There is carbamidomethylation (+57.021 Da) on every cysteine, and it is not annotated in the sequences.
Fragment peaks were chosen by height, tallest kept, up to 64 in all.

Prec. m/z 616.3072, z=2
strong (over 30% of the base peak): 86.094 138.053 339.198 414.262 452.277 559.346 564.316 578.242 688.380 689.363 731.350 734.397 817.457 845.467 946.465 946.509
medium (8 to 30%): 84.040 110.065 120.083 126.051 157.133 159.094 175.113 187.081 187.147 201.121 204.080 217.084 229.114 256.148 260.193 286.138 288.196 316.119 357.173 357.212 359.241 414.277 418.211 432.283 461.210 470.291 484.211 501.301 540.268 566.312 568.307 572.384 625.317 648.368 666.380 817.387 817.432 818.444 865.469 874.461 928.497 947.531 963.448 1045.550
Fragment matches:
* 86.094 = imm. L/I
* 286.138 = b3
* 288.196 = y2
* 359.241 = y3
* 559.346 = y5
* 688.380 = y6
* 817.432 = y7
* 946.465 = y8
* 1045.550 = y9
Leading candidate: ADVEEESLALR (confidence 99%)
Modified residues: none | Cleavages seen: 7 of 10 | Protein: Proliferation marker protein Ki-67 (MKI67, P46013) | Location: 2246-2256 | Species: Homo sapiens | Order not shown by the fragments: A1-D2, S7-L8, L10-R11

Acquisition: The sample is from Homo sapiens. Peptides were generated by digestion with trypsin. The spectra were recorded on TripleTOF 5600.